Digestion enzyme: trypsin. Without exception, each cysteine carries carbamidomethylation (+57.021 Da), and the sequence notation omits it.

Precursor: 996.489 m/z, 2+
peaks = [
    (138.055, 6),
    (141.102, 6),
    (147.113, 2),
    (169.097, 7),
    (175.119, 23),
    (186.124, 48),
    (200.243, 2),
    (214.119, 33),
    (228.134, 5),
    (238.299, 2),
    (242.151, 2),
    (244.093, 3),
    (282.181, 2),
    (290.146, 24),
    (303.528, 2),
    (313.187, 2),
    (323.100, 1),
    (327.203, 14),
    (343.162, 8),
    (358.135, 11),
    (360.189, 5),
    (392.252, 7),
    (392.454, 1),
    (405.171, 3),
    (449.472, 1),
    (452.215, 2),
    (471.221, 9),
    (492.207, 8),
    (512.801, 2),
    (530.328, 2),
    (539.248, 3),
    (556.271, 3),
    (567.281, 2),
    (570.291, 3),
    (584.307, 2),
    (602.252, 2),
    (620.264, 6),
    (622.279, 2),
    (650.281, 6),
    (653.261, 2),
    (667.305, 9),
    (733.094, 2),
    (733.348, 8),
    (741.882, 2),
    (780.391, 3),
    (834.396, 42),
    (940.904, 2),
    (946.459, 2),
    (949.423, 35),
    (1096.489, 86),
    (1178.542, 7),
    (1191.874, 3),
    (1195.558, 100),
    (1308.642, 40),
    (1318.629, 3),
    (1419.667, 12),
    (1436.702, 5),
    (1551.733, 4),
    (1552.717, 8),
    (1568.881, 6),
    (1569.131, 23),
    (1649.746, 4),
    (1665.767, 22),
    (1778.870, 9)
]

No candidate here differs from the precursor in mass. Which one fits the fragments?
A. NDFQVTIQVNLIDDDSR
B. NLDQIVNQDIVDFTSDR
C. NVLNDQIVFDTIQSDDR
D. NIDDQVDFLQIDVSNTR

It's C: NVLNDQIVFDTIQSDDR. Matched ions (b and y): 3 for A, 7 for B, 18 for C and 3 for D.

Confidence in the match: 0.99
Marked peaks: y1 (175.12), y2 (290.15), y3 (405.17), y4 (492.21), y5 (620.26), y6 (733.35), y7 (834.40), y8 (949.42), y9 (1096.49), y10 (1195.56), y11 (1308.64), y12 (1436.70), y13 (1551.73), y14 (1665.77), y15 (1778.87), b2 (214.12), b3 (327.20), b5 (556.27), y5-H2O (602.25), y10-NH3 (1178.54), y12-NH3 (1419.67), b5-NH3 (539.25), b6-NH3 (667.31), b7-NH3 (780.39), a2 (186.12), internal-LN (228.13), internal-QI (242.15), internal-DQ (244.09), internal-LND (343.16), internal-NDQ (358.14), internal-LNDQ (471.22)